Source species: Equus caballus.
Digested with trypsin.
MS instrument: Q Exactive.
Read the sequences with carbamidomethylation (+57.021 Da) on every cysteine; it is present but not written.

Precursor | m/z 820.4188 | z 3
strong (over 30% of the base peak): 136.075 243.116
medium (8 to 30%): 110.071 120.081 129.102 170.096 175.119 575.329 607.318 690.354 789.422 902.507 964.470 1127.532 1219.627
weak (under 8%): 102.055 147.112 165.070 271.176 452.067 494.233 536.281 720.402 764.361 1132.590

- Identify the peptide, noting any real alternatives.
  - IGDHLALEDYLSTELVDTWLR (near certain)

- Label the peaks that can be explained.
  175.12 y(1) | 575.33 y(4) | 690.35 y(5) | 789.42 y(6) | 902.51 y(7) | 1132.59 y(9) | 1219.63 y(10) | 536.28 b(5) | 607.32 b(6) | 720.40 b(7) | 964.47 b(9) | 1127.53 b(10) | 271.18 y(2)-NH3 | 102.06 immonium E | 110.07 immonium H | 136.08 immonium Y

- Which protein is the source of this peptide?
  Serpin family A member 10 (SERPINA10, A0A5F5Q4D2), residues 338 to 358.

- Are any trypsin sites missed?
  None present.

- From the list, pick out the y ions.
  y1, y4, y5, y6, y7, y9 and y10.